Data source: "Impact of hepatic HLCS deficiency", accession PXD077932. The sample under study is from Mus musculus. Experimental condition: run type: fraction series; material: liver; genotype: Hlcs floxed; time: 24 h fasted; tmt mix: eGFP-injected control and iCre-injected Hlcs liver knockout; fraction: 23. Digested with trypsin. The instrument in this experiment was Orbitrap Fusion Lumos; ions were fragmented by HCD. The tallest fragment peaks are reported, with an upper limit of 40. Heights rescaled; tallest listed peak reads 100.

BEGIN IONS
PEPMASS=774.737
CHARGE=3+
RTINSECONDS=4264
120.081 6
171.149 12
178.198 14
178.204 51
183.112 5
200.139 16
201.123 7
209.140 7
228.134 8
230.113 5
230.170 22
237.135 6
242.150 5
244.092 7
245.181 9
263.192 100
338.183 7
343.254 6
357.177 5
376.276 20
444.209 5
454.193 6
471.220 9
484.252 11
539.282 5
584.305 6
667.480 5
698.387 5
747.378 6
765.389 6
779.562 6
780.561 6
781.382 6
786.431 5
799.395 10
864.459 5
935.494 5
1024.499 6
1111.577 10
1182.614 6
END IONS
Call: NLQDINTLEVAGDIQLTHVQT (90%)
Modifications: none
Chemical formula: C99H164N28O36
Theoretical neutral mass: 2321.1863 Da
Intensity explained: 28%
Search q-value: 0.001
Protein: Galectin-9 (Lgals9, O08573)
Taxon: Mus musculus
Observed mass: 2321.189 Da
Annotation: 200.14: a2 | 484.25: y4 | 799.40: b7 | 1111.58: y10 | 471.22: b4 | 228.13: b2 | 244.09: int AGD | 338.18: b3-H2O | 584.31: b5 | 1182.61: y11 | 781.38: b7-H2O | 1024.50: b9-NH3 | 454.19: b4-NH3 | 230.11: y2-H2O | 698.39: y6 | 357.18: int LQD | 444.21: int DINT